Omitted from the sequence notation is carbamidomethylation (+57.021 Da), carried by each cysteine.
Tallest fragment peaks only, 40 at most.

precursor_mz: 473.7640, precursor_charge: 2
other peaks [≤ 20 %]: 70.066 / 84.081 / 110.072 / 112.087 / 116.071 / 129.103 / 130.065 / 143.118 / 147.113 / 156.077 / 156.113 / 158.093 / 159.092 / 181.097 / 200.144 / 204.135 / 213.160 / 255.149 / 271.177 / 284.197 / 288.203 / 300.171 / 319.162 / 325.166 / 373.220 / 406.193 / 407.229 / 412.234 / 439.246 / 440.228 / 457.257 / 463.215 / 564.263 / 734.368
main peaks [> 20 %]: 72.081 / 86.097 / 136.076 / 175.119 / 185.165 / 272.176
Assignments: Imm-V (72.081), Imm-K-NH3 (84.081), Imm-L/I (86.097), y1-H2O (129.103), y1 (147.113), a2 (185.165), y2 (204.135), b2 (213.160), b3 (284.197), y3 (319.162), y4 (406.193), y5 (463.215), y6 (564.263), y8 (734.368)
Candidates, best first:
1. VIAVTGSN[Deamidated]GK | firm
Modifications: deamidation on N8; Calculated mass: 945.5131 Da; Share of listed intensity explained: 41%; Residues whose order the peaks leave open: V1-I2

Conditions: This sample is of Staphylococcus aureus origin. Recorded for this sample: strain: SA191REV (sequence type 239); material: cells; medium: LB. Protease: trypsin. Acquisition was done on Q Exactive HF.